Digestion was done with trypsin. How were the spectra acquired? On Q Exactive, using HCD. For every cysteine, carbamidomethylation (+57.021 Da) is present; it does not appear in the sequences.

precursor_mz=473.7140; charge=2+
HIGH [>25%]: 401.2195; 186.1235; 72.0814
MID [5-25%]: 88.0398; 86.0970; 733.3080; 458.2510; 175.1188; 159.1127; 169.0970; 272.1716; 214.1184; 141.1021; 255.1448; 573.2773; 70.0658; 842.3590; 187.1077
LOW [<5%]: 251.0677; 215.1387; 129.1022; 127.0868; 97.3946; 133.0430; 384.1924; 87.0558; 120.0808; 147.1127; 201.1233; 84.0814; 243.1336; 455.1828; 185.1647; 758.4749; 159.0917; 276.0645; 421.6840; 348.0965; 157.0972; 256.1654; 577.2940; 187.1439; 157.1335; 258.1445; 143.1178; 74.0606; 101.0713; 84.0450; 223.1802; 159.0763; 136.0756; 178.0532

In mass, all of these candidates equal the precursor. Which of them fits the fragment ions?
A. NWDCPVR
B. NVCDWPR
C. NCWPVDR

It's B: NVCDWPR. For the b and y ions, the match counts are 1 for A, 6 for B and 1 for C.

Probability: 98%
Annotation: 175.1188 [y1 +R] | 272.1716 [y2 +P] | 458.2510 [y3 +W] | 573.2773 [y4 +D] | 733.3080 [y5 +C] | 214.1184 [b2 +NV] | 255.1448 [y2-NH3] | 87.0558 [a1] | 186.1235 [a2] | 70.0658 [P immonium] | 72.0814 [V immonium] | 88.0398 [D immonium] | 133.0430 [C(cam) immonium] | 159.0917 [W immonium]